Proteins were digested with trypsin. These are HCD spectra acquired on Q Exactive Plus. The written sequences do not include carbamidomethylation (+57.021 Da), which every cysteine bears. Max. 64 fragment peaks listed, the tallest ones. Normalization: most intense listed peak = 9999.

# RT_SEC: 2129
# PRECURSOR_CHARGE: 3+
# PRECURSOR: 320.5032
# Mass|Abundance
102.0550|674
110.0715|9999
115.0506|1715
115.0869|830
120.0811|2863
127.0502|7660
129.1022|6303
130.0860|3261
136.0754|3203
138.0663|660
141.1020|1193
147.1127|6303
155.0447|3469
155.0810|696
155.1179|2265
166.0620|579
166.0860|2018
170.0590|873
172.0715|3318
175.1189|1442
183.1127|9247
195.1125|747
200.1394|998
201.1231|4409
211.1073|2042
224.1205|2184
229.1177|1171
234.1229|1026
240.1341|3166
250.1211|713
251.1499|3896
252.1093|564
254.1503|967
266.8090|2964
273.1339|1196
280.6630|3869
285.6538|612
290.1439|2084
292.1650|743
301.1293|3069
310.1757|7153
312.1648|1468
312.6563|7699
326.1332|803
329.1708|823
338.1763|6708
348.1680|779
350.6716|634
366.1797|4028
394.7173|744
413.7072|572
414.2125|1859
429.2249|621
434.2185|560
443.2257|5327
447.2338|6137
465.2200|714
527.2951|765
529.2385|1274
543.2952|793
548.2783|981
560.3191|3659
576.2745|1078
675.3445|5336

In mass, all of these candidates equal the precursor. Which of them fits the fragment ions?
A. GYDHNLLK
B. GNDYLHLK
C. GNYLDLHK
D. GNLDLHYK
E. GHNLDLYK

Answer: D (GNLDLHYK). Matches (b and y ions) = 1 for A, 3 for B, 3 for C, 10 for D and 2 for E.

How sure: 99%
Identified fragments: 110.07 (immonium H), 129.10 (y1-H2O), 130.09 (y1-NH3), 136.08 (immonium Y), 147.11 (y1), 155.04 (b2-NH3), 172.07 (b2), 201.12 (internal-LD-CO), 224.12 (y3(2+)), 229.12 (internal-LD), 251.15 (internal-LH), 273.13 (internal-HY-CO), 280.66 (y4(2+)), 292.17 (y2-H2O), 301.13 (internal-HY), 310.18 (y2), 329.17 (y5-H2O(2+)), 338.18 (y5(2+)), 366.18 (internal-DLH), 394.72 (y6(2+)), 414.21 (internal-LHY), 429.22 (y3-H2O), 443.23 (y7-NH3(2+)), 447.23 (y3), 529.24 (internal-DLHY), 543.30 (y4-NH3), 560.32 (y4), 675.34 (y5)